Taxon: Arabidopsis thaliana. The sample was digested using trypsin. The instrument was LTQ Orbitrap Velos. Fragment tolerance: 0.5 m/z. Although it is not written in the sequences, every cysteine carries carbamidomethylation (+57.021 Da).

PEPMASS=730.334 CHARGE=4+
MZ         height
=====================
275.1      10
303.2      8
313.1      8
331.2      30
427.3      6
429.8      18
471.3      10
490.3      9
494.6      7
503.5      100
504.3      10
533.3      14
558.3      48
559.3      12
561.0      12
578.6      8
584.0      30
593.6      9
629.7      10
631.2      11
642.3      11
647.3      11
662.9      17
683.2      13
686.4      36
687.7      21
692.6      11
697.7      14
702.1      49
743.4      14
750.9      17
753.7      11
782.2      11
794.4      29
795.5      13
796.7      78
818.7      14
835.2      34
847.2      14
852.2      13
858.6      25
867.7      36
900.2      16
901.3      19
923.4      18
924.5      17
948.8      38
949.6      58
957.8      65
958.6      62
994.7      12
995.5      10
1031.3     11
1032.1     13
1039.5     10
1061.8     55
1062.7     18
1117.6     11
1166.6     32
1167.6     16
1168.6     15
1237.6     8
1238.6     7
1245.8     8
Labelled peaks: y3 +PSK = 331.2 | y5 +VQ = 558.3 | y8(2+) +KGD = 429.8 | y9(2+) +F = 503.5 | y10(2+) +D = 561.0 | y15(2+) = 867.7 | y16(2+) +Y = 948.8 | y18(2+) +PQ = 1061.8 | y20(3+) +HK = 796.7 | b13(2+) = 753.7 | b14(2+) +Y = 835.2 | b15(2+) +E = 900.2 | b16(2+) +D = 957.8 | b17(2+) +F = 1031.3 | y3-H2O = 313.1 | y8 or y15-H2O(2+) = 858.6 | y5 13C = 559.3
Interpretation: N(+0.98)GNMNHKPQYPHSYEDFKGDVQPSK
Probability correct: 0.30
Other contenders: NGNMNHKPQ(+0.98)YPHSYEDFKGDVQPSK, 0.25; NGNMN(+0.98)HKPQYPHSYEDFKGDVQPSK, 0.05; NGN(+0.98)MNHKPQYPHSYEDFKGDVQPSK, 0.05
Measured neutral mass: 2917.307 Da